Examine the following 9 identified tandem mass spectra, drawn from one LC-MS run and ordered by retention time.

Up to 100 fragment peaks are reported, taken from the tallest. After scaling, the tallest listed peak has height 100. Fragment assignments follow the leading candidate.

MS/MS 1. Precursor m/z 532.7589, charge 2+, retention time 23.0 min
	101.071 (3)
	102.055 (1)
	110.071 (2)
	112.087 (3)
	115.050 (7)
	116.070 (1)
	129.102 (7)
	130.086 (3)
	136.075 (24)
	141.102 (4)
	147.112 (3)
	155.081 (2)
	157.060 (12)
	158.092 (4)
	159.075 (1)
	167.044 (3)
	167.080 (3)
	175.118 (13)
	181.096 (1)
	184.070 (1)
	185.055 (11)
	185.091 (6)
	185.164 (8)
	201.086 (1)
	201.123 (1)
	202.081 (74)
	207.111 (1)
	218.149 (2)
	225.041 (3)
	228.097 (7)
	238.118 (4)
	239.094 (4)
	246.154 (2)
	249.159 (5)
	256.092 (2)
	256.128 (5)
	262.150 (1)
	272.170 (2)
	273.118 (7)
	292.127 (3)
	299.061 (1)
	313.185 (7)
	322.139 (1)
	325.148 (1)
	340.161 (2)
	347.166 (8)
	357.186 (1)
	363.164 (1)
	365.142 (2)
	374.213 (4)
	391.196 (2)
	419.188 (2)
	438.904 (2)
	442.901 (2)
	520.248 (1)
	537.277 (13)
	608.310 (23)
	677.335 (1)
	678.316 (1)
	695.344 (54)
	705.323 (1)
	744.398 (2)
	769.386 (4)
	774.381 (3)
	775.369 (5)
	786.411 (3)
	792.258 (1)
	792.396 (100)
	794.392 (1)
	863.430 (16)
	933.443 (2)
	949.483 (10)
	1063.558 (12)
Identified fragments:
101.07: imm. Q
112.09: imm. R-NH3
136.08: imm. Y
158.09: y1-NH3+
159.08: internal-SA
167.08: internal-PS-H2O
175.12: y1+
184.07: b2-H2O+
185.06: b2-NH3+
185.09: internal-PS
202.08: b2+
238.12: internal-APS-H2O
246.15: y2+
256.09: b3-NH3+
256.13: internal-APS
273.12: b3+
292.13: internal-YQ
322.14: internal-SAY
357.19: y3-NH3+
363.16: internal-AYQ
374.21: y3+
419.19: internal-PSAY
520.25: y4-NH3+
537.28: y4+
608.31: y5+
677.34: y6-H2O+
678.32: y6-NH3+
695.34: y6+
774.38: y7-H2O+
775.37: y7-NH3+
792.40: y7+
863.43: y8+
Candidate peptides:
1. SNAPSAYQAR	0.99
Chemical formula: C44H69N15O16
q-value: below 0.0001

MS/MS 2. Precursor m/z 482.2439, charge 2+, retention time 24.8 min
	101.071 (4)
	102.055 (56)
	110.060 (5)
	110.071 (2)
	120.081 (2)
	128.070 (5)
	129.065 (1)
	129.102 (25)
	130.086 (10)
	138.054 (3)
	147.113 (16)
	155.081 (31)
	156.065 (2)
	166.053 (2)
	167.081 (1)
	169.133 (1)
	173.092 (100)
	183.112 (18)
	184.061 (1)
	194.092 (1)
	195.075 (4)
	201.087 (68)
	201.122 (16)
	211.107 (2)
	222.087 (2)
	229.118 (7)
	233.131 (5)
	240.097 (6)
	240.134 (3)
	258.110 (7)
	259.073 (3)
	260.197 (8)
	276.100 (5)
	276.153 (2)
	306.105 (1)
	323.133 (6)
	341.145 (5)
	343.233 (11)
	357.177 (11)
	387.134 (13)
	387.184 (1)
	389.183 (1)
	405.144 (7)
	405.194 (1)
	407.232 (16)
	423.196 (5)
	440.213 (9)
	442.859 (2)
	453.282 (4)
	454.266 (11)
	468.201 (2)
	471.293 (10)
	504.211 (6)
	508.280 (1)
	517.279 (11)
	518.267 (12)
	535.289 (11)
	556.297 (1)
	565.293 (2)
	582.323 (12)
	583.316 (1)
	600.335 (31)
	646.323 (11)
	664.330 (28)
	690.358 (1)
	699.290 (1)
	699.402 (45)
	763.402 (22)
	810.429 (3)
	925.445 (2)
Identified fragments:
101.07: imm. Q
102.06: imm. E
129.10: y1-H2O+
130.09: y1-NH3+
147.11: y1+
173.09: a2+
201.09: b2+
201.12: internal-EV-CO
211.11: internal-EV-H2O
229.12: internal-EV
240.10: internal-EQ-H2O
258.11: internal-EQ
260.20: y2+
276.10: internal-QM[Oxidation]
343.23: y3-CH4SO+
357.18: internal-VEQ
387.13: internal-EQM[Oxidation]-H2O
389.18: internal-QM[Oxidation]I
405.14: internal-EQM[Oxidation]
407.23: y3+
471.29: y4-CH4SO+
504.21: internal-VEQM[Oxidation]
517.28: y4-H2O+
518.27: y4-NH3+
535.29: y4+
600.34: y5-CH4SO+
646.32: y5-H2O+
664.33: y5+
699.40: y6-CH4SO+
763.40: y6+
Candidate peptides:
1. AEVEQM[Oxidation]IK	0.99
Chemical formula: C40H70N10O15S
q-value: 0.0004

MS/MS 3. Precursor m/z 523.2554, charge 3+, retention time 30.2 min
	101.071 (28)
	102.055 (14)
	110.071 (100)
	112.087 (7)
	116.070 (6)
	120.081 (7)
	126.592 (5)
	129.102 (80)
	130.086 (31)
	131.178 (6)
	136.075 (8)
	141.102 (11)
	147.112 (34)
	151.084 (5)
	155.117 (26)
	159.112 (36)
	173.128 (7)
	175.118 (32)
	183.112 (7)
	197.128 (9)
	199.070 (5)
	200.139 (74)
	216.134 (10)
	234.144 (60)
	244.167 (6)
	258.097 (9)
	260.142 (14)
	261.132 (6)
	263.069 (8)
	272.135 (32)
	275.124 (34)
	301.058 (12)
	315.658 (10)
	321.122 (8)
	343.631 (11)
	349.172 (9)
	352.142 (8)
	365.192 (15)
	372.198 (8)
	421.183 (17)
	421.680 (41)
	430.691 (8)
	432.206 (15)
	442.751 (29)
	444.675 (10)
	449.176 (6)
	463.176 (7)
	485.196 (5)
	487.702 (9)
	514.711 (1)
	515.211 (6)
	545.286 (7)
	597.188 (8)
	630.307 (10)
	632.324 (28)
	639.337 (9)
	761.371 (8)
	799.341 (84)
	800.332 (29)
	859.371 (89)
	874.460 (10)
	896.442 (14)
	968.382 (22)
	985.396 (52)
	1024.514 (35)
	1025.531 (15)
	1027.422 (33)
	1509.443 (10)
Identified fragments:
101.07: imm. Q
102.06: imm. E
110.07: imm. H
129.10: y1-H2O+
130.09: y1-NH3+
147.11: y1+
200.14: a2+
216.13: y2-H2O+
234.14: y2+
315.66: b5++
349.17: y3+
365.19: b3+
372.20: b6++
432.21: y4-CH4SO+
630.31: b5+
632.32: y6-CH4SO+
Candidate peptides:
1. NIHHQLESLM[Oxidation]DSK	0.99
Chemical formula: C65H106N20O23S
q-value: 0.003

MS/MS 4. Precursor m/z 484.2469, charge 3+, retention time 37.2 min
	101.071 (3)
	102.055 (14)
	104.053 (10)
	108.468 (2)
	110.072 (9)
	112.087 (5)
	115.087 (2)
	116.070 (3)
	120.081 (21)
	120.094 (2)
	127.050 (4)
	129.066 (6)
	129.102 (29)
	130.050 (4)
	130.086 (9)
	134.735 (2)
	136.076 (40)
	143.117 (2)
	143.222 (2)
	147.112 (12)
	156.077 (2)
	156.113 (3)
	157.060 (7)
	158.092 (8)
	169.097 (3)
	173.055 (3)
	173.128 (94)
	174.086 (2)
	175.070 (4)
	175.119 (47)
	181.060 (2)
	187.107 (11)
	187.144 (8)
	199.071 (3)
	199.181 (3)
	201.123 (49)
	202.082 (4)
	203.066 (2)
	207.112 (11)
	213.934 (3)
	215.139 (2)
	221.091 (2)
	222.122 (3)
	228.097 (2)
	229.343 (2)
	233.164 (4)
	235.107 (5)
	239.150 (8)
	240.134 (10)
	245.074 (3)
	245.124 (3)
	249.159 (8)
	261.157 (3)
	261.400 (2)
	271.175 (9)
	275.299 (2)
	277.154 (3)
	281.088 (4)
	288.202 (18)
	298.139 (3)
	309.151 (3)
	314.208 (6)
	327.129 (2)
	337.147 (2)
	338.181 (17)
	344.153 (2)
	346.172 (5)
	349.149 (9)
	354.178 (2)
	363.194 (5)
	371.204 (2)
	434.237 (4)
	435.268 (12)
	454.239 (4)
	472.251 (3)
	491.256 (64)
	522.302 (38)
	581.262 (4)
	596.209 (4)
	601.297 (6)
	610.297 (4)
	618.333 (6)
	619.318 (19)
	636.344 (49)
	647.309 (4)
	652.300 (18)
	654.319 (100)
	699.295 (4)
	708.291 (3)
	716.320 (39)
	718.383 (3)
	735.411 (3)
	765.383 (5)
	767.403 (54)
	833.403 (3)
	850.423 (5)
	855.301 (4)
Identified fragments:
101.07: imm. Q
102.06: imm. E
112.09: imm. R-NH3
120.08: b2-H2O++
158.09: y1-NH3+
175.12: y1+
239.15: b2-H2O+
240.13: b2-NH3+
271.18: y2-NH3+
288.20: y2+
344.15: internal-QNT
349.15: internal-NSF
354.18: b3-NH3+
371.20: b3+
435.27: y3+
454.24: b4-H2O+
472.25: b4+
522.30: y4+
601.30: b5+
618.33: y5-H2O+
619.32: y5-NH3+
636.34: y5+
699.30: b6-NH3+
716.32: b6+
718.38: y6-NH3+
735.41: y6+
Candidate peptides:
1. KQNTEDVNSFIR	0.99
Chemical formula: C61H99N19O22
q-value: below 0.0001

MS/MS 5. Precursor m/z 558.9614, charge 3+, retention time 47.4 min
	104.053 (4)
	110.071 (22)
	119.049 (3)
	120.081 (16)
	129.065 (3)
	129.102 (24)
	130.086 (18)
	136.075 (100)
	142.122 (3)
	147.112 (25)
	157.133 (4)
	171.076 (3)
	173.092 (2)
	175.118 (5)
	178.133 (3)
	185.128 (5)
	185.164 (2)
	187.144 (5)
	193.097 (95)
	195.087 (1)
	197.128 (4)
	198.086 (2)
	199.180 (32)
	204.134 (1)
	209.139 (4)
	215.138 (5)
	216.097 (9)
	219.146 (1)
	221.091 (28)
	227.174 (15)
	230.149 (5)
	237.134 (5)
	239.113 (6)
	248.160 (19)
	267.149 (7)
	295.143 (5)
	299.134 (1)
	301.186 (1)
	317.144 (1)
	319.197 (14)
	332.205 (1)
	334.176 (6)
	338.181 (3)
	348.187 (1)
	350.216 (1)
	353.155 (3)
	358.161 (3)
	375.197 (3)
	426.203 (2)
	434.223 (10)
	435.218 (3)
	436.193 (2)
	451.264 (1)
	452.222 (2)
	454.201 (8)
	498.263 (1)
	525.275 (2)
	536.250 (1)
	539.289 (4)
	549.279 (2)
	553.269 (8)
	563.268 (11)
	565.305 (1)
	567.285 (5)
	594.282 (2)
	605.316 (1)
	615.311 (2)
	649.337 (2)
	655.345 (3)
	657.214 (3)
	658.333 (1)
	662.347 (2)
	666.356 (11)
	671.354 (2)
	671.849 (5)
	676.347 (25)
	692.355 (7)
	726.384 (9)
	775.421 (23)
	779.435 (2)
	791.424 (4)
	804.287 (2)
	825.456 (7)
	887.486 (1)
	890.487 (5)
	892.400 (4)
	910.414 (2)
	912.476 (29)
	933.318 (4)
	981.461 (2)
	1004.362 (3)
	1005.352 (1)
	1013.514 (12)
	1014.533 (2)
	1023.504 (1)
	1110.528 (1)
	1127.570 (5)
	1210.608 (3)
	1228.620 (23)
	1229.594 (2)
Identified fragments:
110.07: imm. H
129.10: y1-H2O+
130.09: y1-NH3+
136.08: imm. Y
147.11: y1+
173.09: internal-AT
187.14: internal-LT-CO
193.10: a2+
197.13: internal-LT-H2O
198.09: internal-TN-H2O
199.18: internal-IL-CO
209.14: internal-HV-CO
215.14: internal-LT
216.10: internal-TN
221.09: b2+
227.17: internal-IL
230.15: y2-H2O+
237.13: internal-HV
239.11: internal-TH
248.16: y2+
299.13: internal-TNT-H2O
301.19: y3-H2O+
317.14: internal-TNT
319.20: y3+
334.18: b3+
338.18: internal-THV
350.22: internal-HVI
353.16: internal-NTH
358.16: internal-IED
434.22: y4+
451.26: internal-THVI
452.22: internal-NTHV
454.20: internal-TNTH
498.26: y9-H2O++
563.27: y5+
658.33: y6-H2O+
662.35: b6+
671.35: y12++
676.35: y6+
775.42: y7+
912.48: y8+
1013.51: y9+
1110.53: y10-NH3+
1127.57: y10+
1210.61: y11-H2O+
1228.62: y11+
Candidate peptides:
1. GYILTNTHVIEDATK	0.99
Chemical formula: C74H119N19O25
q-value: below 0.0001

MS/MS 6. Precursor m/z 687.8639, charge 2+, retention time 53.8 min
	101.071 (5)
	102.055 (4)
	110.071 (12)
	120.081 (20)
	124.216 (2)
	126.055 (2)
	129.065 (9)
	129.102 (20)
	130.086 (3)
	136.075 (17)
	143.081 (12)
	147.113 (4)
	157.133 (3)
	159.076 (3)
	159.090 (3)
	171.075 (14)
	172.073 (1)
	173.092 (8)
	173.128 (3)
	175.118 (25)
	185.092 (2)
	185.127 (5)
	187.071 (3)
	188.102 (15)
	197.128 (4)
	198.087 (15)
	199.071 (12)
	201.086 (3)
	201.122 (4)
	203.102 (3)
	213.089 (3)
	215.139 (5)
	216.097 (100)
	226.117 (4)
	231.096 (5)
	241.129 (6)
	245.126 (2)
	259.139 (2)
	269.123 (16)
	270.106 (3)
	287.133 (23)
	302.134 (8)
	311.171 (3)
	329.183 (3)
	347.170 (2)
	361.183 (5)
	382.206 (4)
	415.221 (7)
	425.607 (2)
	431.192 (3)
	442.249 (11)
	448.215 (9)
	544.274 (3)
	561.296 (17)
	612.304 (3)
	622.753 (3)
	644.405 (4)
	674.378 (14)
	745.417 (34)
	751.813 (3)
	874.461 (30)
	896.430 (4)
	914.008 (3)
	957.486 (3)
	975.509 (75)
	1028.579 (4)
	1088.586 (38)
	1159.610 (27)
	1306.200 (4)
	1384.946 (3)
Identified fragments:
102.06: imm. E
157.13: internal-AL-CO
159.08: internal-GE-CO
173.09: internal-TA
173.13: internal-LS-CO
175.12: y1+
185.13: internal-AL
187.07: internal-GE
188.10: a2+
197.13: internal-LT-H2O
198.09: b2-H2O+
199.07: b2-NH3+
201.09: internal-EA
201.12: internal-LS
203.10: internal-TE-CO
215.14: internal-LT
216.10: b2+
231.10: internal-TE
259.14: a3+
269.12: b3-H2O+
270.11: b3-NH3+
287.13: b3+
302.13: internal-TEA
329.18: y6-NH3++
361.18: y3+
382.21: b4-H2O+
431.19: y4-NH3+
448.22: y4+
544.27: y5-NH3+
561.30: y5+
612.30: b6-H2O+
674.38: y6+
745.42: y7+
874.46: y8+
957.49: y9-H2O+
975.51: y9+
1088.59: y10+
1159.61: y11+
Candidate peptides:
1. NTALTEAILSGER	0.99
Chemical formula: C57H99N17O22
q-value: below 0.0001

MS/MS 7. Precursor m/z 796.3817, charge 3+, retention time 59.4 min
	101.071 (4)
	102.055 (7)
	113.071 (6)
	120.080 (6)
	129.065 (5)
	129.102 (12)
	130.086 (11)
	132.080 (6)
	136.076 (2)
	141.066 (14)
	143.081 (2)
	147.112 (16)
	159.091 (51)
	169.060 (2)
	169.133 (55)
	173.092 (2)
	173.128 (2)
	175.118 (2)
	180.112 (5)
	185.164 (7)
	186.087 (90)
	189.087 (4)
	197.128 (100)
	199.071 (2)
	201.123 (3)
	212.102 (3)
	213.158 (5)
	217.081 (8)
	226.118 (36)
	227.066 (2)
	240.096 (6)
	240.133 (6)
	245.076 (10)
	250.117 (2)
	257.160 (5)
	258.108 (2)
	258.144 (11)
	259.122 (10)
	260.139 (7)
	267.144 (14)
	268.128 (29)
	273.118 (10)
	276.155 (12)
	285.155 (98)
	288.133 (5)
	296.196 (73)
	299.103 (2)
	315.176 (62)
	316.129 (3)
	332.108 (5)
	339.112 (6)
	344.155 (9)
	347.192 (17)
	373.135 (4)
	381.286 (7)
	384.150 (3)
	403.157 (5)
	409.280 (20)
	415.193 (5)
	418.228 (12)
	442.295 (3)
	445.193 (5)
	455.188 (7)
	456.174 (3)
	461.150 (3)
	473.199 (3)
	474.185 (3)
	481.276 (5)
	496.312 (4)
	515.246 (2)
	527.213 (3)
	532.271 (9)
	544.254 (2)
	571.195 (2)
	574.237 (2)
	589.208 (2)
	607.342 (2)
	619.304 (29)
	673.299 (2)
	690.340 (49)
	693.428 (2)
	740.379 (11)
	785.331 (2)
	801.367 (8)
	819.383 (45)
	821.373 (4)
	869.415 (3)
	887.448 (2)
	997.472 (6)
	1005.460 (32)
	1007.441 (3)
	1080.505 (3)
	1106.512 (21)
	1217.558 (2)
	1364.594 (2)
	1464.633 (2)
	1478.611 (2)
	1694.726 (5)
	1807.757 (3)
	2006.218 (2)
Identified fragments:
101.07: imm. Q
102.06: imm. E
129.10: y1-H2O+
130.09: y1-NH3+
143.08: internal-AA
147.11: y1+
159.09: imm. W
169.06: b2-NH3+
169.13: internal-VP-CO
173.13: internal-LS-CO
185.16: internal-VL-CO
186.09: b2+
189.09: internal-SE-CO
197.13: internal-VP
199.07: internal-SE-H2O
201.12: internal-LS
213.16: internal-VL
217.08: internal-SE
227.07: internal-ED-H2O
240.10: internal-EQ-H2O
245.08: internal-ED
257.16: a3+
258.11: internal-EQ
258.14: y2-H2O+
260.14: internal-TW-CO
267.14: b3-H2O+
268.13: b3-NH3+
273.12: internal-ASN
276.16: y2+
285.16: b3+
288.13: internal-TW
296.20: internal-VPV
316.13: internal-WE
332.11: internal-SED
344.16: internal-ASNA
347.19: y3+
373.14: internal-DEQ
409.28: internal-PVVL
418.23: y4+
445.19: internal-LSED
461.15: internal-SEDE
474.19: internal-DEQT
481.28: b5+
496.31: internal-PVVLS
515.25: y5-NH3+
532.27: y5+
619.30: y6+
673.30: y12-H2O++
690.34: y7+
693.43: b7+
801.37: y8-H2O+
819.38: y8+
1005.46: y9+
1106.51: y10+
Candidate peptides:
1. NAVPVVLSEDEQTWEASNAAEK	0.99
Chemical formula: C102H159N27O39
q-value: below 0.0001

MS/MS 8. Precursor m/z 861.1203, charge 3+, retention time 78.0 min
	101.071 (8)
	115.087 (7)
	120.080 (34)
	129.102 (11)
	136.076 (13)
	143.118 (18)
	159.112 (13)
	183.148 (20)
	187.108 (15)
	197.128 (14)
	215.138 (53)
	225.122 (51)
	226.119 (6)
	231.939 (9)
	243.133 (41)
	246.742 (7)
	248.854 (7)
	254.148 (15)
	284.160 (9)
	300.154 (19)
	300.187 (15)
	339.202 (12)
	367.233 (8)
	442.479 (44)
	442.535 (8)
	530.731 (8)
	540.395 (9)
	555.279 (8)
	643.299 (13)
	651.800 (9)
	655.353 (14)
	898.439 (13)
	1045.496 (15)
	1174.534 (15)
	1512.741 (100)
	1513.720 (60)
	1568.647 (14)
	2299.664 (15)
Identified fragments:
101.07: imm. Q
120.08: imm. F
215.14: a2+
225.12: b2-H2O+
243.13: b2+
300.15: b3+
339.20: internal-PIQ
643.30: y10-NH3++
651.80: y10++
655.35: y5+
898.44: y7+
1045.50: y8+
1174.53: y9+
1512.74: y12+
Candidate peptides:
1. ELGITSLELLPIQEFNEHELTR	0.90
Chemical formula: C115H185N29O38
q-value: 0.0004

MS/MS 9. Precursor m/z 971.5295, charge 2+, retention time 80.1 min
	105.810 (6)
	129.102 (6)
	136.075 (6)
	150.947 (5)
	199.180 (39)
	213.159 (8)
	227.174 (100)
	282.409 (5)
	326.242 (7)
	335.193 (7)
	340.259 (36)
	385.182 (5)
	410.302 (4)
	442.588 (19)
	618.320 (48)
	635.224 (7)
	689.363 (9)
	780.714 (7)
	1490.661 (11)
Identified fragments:
129.10: y1-H2O+
199.18: a2+
213.16: internal-LV
227.17: b2+
326.24: internal-LLV
335.19: y3+
340.26: b3+
618.32: y5+
689.36: y6+
Candidate peptides:
1. ILLLVTDLEQDAPWTSK	0.90
Chemical formula: C89H144N20O28
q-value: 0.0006

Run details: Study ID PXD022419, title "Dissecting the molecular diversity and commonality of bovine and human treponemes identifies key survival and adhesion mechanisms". Sample details: material: cell pellet. The enzyme used for digestion was trypsin. For these measurements the instrument was Q Exactive.